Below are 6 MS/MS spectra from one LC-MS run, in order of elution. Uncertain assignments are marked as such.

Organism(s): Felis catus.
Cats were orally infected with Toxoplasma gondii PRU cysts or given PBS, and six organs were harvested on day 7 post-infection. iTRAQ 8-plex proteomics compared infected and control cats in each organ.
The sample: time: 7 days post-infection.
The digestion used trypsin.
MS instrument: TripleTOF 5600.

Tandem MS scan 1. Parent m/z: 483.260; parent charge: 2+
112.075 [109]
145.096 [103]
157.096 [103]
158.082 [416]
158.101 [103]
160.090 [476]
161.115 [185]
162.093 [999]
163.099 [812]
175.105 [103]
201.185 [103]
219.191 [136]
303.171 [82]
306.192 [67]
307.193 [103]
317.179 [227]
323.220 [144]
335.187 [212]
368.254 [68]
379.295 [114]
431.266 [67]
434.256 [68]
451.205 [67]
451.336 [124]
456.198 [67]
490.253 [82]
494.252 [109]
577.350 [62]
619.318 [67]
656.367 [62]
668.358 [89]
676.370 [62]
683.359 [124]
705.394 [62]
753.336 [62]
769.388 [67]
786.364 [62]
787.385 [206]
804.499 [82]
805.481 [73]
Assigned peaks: no assignments
Sequence: no peptide assigned

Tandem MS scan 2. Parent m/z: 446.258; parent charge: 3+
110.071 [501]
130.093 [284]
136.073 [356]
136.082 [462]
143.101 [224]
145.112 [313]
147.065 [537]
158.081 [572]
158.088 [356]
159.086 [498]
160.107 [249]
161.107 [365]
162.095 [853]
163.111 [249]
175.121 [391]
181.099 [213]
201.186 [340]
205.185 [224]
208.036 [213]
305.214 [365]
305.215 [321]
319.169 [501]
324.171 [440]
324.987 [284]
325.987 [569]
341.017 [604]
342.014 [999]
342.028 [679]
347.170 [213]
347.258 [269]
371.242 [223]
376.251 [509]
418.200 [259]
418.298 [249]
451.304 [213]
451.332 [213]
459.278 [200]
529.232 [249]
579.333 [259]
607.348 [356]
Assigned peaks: no assignments
Sequence: unidentified

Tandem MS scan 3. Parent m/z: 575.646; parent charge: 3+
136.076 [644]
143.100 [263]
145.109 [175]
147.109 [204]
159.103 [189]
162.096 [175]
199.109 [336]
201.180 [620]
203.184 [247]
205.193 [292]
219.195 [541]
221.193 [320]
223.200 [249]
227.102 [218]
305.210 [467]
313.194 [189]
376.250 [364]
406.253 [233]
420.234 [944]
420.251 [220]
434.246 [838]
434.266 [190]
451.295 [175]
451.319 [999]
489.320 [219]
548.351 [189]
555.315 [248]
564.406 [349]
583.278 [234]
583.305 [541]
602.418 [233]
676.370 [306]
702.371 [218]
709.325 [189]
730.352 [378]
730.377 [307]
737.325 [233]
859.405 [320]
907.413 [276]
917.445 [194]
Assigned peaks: no assignments
Sequence: no peptide assigned

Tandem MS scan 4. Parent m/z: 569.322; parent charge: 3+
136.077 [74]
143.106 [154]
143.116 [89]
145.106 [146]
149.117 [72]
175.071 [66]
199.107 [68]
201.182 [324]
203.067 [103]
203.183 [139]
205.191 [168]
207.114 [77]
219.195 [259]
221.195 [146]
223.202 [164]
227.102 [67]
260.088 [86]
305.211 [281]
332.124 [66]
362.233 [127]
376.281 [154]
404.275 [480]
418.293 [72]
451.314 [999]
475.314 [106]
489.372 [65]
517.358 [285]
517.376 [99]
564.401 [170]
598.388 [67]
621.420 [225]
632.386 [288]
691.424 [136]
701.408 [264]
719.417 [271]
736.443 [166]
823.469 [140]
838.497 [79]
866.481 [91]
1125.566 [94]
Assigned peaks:
mz,ion
305.21,cleaved tag
376.28,a1
404.28,b1
451.31,y1
489.37,a2
517.36,b2
632.39,b3
691.42,a4
701.41,b4-H2O
719.42,b4
866.48,b5
Sequence: [+304.2054]-VLDSFSNGMK[+304.2054]
Probability correct: 0.70

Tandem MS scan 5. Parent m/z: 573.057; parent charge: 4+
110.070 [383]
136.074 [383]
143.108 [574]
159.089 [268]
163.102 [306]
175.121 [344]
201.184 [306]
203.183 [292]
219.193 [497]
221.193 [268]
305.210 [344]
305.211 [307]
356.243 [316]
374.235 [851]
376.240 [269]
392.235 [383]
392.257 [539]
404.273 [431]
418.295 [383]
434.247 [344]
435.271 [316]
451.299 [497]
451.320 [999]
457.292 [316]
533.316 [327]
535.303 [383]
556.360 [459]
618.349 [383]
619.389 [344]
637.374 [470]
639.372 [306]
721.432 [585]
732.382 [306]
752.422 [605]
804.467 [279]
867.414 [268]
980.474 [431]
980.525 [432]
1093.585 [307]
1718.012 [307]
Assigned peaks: no assignments
Sequence: no reliable match

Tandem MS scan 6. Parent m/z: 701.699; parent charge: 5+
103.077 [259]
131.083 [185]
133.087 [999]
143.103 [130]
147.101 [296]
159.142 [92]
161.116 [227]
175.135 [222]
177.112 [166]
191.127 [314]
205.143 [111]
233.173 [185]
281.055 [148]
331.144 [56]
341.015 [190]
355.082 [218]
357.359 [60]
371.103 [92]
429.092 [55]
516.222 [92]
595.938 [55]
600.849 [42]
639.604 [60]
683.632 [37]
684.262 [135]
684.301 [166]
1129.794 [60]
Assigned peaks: no assignments
Sequence: no reliable match